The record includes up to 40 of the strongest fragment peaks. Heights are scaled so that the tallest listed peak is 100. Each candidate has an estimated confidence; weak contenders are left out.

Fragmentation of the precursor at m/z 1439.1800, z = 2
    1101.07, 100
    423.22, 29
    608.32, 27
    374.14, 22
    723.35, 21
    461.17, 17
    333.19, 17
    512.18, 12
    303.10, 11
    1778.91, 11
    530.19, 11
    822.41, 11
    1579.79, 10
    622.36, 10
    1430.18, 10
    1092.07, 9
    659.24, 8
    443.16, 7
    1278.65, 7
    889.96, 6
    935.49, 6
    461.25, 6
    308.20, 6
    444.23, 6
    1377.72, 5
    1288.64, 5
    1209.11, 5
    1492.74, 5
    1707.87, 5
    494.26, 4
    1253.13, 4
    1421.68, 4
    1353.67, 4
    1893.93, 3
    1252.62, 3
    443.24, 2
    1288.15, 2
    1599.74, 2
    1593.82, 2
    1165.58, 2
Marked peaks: 333.19 -> y2 +WK | 461.25 -> y3 +Q | 608.32 -> y4 +F | 723.35 -> y5 +D | 822.41 -> y6 +V | 935.49 -> y7 +L | 1278.65 -> y10 +TNQ | 1377.72 -> y11 +V | 1492.74 -> y12 +D | 1579.79 -> y13 +S | 1707.87 -> y14 +K | 1778.91 -> y15 +A | 889.96 -> y15²⁺ | 1893.93 -> y16 +D | 1101.07 -> y19²⁺ +PPL | 1165.58 -> y20²⁺ +E | 1209.11 -> y21²⁺ +S | 1252.62 -> y22²⁺ +S | 1288.15 -> y23²⁺ +A | 303.10 -> b2 +[Acetyl]-ME | 374.14 -> b3 +A | 461.17 -> b4 +S | 1599.74 -> b15 | 443.24 -> y3-H2O | 444.23 -> y3-NH3 | 1092.07 -> y19-H2O²⁺ | 443.16 -> b4-H2O | 530.19 -> b5-H2O | 659.24 -> b6-H2O | 1430.18 -> p-H2O²⁺ | 308.20 -> internal-PPL | 423.22 -> internal-PPLD | 494.26 -> internal-PPLDA | 622.36 -> internal-PPLDAK | 1253.13 -> y22²⁺+i | 1288.64 -> y23²⁺+i
Candidates, best first:
* [Acetyl]-MEASSEPPLDAKSDVTNQLVDFQWK [high, 99%]
Error: -2.9 ppm | Cleavages seen: 18 of 24 | Source protein: COMM domain-containing protein 6 (COMMD6, Q7Z4G1) | Protein positions: 1-25

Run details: Source species: Homo sapiens. Recorded for this sample: strain: K562; material: cytoplasmic fraction; extract: total protein; method: nanoLC-MS/MS Q Exactive Plus, data-dependent. Digestion of the proteins employed trypsin. These are HCD spectra.